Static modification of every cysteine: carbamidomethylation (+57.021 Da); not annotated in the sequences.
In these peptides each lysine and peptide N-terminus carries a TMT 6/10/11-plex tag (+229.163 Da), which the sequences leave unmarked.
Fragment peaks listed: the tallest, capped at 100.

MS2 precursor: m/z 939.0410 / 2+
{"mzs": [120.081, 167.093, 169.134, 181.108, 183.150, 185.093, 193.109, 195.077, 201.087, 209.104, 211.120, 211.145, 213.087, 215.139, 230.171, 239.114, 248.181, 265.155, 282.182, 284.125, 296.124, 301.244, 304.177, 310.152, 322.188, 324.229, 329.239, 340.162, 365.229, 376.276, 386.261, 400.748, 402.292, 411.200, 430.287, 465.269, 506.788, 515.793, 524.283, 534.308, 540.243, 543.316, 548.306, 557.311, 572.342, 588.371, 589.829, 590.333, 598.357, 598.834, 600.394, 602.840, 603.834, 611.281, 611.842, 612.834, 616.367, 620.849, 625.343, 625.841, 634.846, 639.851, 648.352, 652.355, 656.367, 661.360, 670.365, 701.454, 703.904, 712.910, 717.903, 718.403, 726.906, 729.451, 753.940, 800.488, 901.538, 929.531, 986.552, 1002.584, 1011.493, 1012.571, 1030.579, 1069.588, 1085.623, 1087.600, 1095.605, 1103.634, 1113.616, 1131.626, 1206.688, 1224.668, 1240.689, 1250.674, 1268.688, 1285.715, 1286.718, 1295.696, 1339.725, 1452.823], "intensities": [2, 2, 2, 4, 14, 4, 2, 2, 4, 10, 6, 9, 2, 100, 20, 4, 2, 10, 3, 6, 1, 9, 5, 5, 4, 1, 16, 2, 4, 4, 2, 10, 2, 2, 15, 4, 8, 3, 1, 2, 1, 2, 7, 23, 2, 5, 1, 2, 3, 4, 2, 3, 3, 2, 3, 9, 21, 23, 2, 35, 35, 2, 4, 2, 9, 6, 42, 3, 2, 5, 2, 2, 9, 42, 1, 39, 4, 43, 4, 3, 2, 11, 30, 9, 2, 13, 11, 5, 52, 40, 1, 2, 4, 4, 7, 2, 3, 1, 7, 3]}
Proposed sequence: VTWLAETTHALPIPV 99%
Modifications: only the fixed ones
Theoretical neutral mass: 1876.0661 Da
Precursor mass error: +0.7 ppm
Share of listed intensity explained: 74%
Cleavage: one end was not made by the enzyme
Order not fixed by the main ion series: P12-I13, P14-V15
Assignments:
HA-CO internal: 181.108
LP-CO internal: 183.150
AE internal: 201.087
HA internal: 209.104
TH-CO internal: 211.120
LP internal: 211.145
y2: 215.139
intact tag: 230.171
TH internal: 239.114
ALP internal: 282.182
a1: 301.244
THA internal: 310.152
HAL internal: 322.188
LPI internal: 324.229
b1: 329.239
TTH internal: 340.162
a2: 402.292
TTHA internal: 411.200
b2: 430.287
a3: 588.371
b3-H2O: 598.357
b3: 616.367
b9-H2O^2: 625.841
b9^2: 634.846
b10-H2O^2: 661.360
b10^2: 670.365
a4: 701.454
b11-H2O^2: 717.903
b11-H2O^2 iso1: 718.403
b11^2: 726.906
b4: 729.451
b5: 800.488
a6: 901.538
b6: 929.531
a7: 1002.584
b7-H2O: 1012.571
b7: 1030.579
a8: 1103.634
b8-H2O: 1113.616
b8: 1131.626
a9: 1240.689
b9-H2O: 1250.674
b9: 1268.688
b10: 1339.725

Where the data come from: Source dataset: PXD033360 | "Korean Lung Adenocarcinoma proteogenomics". Sample: Homo sapiens. The sample: material: lung tissue; clinical group: never-smoker lung adenocarcinoma without EGFR or ALK alteration; extract: tryptic peptides, high-pH reversed-phase fraction, global proteome; fraction: 19. Protease: trypsin. Acquisition details: instrument Q Exactive, fragmentation HCD.